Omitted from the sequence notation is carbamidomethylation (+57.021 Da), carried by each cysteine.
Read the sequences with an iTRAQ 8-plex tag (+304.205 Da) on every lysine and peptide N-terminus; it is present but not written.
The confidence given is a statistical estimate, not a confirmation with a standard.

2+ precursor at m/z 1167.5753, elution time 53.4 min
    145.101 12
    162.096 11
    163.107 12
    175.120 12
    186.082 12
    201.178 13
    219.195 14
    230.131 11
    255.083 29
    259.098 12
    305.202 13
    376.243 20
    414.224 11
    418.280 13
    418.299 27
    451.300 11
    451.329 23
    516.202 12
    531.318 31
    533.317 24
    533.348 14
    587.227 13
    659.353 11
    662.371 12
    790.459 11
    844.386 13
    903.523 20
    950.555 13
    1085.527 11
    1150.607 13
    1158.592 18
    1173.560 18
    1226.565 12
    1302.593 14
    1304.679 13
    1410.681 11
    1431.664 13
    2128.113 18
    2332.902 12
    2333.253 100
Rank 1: LDGSILEEFVSENYTASR (prob. 90%)
PTMs: only the fixed ones | Elemental formula: C95[13C]7H160N25[15N]O36 | Monoisotopic mass: 2333.1694 Da | Intensity explained: 20% | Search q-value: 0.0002 | Measured neutral mass: 2333.136 Da | Stretches of unproven order: G3-I5, F9-S17
Matched peaks:
m/z 175.120: y1
m/z 418.299: b1
m/z 533.317: b2
m/z 790.459: b5
m/z 1158.592: p-H2O++
m/z 1173.560: y10
m/z 1302.593: y11
m/z 1431.664: y12

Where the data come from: In terms of species, the sample is from Arachis hypogaea. Conditions of this sample: run type: fraction series; material: shell; extract: high-pH reversed-phase peptide fraction; itraq channels: mixed treatment conditions. Digestion enzyme: trypsin. Data acquired on TripleTOF 5600.